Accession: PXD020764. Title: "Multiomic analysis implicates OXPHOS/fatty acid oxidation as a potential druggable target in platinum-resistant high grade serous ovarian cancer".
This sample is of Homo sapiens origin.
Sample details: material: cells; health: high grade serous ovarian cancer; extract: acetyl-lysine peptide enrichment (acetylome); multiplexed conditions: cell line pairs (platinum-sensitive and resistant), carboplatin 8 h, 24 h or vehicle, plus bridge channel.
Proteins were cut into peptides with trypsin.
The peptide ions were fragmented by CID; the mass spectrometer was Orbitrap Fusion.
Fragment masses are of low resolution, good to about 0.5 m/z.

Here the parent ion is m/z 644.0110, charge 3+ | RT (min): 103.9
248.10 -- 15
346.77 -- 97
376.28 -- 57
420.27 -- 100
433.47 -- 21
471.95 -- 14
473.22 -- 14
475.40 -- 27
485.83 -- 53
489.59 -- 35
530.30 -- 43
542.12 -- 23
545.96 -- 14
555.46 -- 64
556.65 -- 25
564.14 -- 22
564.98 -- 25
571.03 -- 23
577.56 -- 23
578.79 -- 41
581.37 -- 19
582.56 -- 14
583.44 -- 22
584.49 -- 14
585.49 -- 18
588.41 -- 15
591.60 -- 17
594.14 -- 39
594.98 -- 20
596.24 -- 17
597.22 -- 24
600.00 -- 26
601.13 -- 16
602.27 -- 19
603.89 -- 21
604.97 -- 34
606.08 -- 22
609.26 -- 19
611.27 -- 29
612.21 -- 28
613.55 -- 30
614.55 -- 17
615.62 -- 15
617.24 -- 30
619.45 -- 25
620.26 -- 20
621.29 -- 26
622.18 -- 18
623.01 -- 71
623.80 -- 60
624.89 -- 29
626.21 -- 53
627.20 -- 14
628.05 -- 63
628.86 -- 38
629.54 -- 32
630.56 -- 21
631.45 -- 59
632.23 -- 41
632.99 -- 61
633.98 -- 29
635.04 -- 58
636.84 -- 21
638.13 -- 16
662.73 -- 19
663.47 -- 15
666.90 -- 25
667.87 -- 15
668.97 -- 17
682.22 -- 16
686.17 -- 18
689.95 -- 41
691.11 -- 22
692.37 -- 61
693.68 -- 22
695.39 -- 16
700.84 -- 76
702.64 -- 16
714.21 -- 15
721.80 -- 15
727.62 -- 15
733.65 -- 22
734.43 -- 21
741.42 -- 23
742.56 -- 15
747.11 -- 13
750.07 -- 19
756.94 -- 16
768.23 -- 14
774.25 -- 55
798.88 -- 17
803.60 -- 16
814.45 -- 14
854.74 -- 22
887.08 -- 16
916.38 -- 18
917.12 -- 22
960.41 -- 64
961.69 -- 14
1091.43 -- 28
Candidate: (tmt)-IIVHFMWEDVQQR
Estimated probability: 99%
PTMs: a TMT 6/10/11-plex tag on the N-terminus | Chemical formula: C86[13C]4H137N22[15N]O22S | Calculated monoisotopic mass: 1929.0134 Da | Error: -1.1 ppm | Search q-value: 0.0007 | Source protein: Ubiquinol-cytochrome c reductase complex assembly factor 1 (UQCC1, Q9NVA1) | Order not fixed by the main ion series: I1-V3, E8-D9, V10-Q11, Q12-R13
Fragment ions:
420.27	b(5)^2
346.77	b(4)^2
700.84	b(9)^2
960.41	y(7)
555.46	b(3)
692.37	b(4)
774.25	y(6)
485.83	b(6)^2
530.30	y(4)
578.79	b(7)^2
1091.43	y(8)
556.65	b(3) iso1
638.13	p-H2O^3
814.45	b(11)^2